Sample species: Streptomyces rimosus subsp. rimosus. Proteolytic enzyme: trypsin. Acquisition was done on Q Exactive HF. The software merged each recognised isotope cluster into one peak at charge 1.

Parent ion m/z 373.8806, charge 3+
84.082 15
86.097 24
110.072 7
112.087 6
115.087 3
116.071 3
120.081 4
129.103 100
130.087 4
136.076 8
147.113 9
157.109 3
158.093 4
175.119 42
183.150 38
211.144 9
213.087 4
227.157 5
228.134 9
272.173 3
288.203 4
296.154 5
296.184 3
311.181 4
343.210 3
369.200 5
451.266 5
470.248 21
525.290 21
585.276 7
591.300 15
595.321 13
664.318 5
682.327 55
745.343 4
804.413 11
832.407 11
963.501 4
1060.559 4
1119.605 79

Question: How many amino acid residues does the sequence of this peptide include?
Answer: Residues: 10.

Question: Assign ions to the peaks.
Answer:
175.119  y1 +R
369.200  y3 +GH
470.248  y4 +T
585.276  y5 +D
682.327  y6 +P
157.109  y1-H2O
158.093  y1-NH3
664.318  y6-H2O
211.144  b2-NH3
84.082  immonium K-NH3
86.097  immonium L/I
110.072  immonium H
112.087  immonium R-NH3

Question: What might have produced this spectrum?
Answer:
1) VKPIPDTGHR (prob. 98%)

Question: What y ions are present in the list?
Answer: y1, y3, y4, y5 and y6.